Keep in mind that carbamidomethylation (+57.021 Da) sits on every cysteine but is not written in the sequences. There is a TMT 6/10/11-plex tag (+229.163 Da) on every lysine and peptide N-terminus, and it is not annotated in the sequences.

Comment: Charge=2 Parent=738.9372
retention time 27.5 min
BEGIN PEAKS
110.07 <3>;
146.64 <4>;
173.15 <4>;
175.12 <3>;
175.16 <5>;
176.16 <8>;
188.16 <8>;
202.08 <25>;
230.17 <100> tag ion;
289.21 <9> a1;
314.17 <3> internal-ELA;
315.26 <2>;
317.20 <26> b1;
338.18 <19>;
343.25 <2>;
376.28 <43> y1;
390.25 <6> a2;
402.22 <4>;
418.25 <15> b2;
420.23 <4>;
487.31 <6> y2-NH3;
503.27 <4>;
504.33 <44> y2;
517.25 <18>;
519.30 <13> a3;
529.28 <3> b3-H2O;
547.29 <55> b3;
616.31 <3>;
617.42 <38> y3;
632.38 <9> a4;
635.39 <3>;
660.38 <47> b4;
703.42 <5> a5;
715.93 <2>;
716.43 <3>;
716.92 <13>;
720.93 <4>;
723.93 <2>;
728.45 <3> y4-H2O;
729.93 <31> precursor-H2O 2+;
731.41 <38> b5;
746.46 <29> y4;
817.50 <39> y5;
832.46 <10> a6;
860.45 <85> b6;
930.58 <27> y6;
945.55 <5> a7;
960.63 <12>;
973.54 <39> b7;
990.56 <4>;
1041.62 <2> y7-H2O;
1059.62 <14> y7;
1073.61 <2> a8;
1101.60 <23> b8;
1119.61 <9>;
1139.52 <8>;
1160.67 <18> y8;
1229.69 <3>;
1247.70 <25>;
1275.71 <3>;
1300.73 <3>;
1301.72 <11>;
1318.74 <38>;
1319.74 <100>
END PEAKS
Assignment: STELAEIQK
Estimated probability: 0.99
Chemical formula: C59[13C]8H115N13[15N]2O21; Calculated mass: 1475.8601 Da; Bonds covered: 8 of 8; Neutral mass: 1475.860 Da; Residues the ladder does not order: none

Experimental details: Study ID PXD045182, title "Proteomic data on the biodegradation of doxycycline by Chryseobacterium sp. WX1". The material is from Chryseobacterium sp. P567. Sample conditions: strain: WX1; material: cells; time: 24 h; medium: doxycycline degradation medium. The sample was digested using trypsin. The fragmentation method was HCD, and the measurements were made on Orbitrap Exploris 480.